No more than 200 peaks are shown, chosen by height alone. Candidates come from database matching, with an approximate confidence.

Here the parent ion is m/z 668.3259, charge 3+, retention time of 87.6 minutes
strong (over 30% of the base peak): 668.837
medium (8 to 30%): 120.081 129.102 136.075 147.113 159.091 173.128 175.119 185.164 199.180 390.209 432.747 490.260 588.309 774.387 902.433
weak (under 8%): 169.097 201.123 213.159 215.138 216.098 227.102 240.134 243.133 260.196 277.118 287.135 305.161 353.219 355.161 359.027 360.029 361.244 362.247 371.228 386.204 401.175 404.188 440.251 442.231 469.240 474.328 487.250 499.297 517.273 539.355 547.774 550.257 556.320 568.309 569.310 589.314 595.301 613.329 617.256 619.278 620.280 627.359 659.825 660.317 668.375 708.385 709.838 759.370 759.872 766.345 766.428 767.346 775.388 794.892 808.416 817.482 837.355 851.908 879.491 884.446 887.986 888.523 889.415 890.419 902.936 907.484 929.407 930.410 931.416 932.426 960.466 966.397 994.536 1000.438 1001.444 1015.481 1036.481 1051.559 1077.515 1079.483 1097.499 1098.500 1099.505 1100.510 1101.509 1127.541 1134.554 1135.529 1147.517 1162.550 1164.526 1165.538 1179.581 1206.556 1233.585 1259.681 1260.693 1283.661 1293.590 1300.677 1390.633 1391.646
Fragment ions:
175.12  y1 +R
404.19  y3 +ND
517.27  y4 +I
588.31  y5 +A
774.39  y6 +W
889.42  y7 +D
1036.48  y8 +F
1293.59  y10 +EQ
1390.63  y11 +P
213.16  b2 +VL
371.23  b4 +AS
613.33  b6 +NQ
1147.52  y9-NH3
353.22  b4-H2O
185.16  a2
355.16  internal QPE
386.20  internal LASN
401.18  internal ASNQ
617.26  internal PEQFD
120.08  immonium F
159.09  immonium W
589.31  y5 iso1
775.39  y6 iso1
890.42  y7 iso1
1391.65  y11 iso1
Putative peptide: VLASNQPEQFDWAINDR
Posterior probability: 99%
PTMs: none
Calculated monoisotopic mass: 2001.9545 Da
Explained intensity: 22%
Cleavages seen: 11 of 16
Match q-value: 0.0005
Measured neutral mass: 2001.956 Da
Order not shown by the fragments: V1-L2, A3-S4, N5-Q6, E8-Q9, N15-D16

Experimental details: Organisms in this study: Homo sapiens and Mus musculus. The enzyme used for digestion was trypsin. Instrument of acquisition: Orbitrap Exploris 480.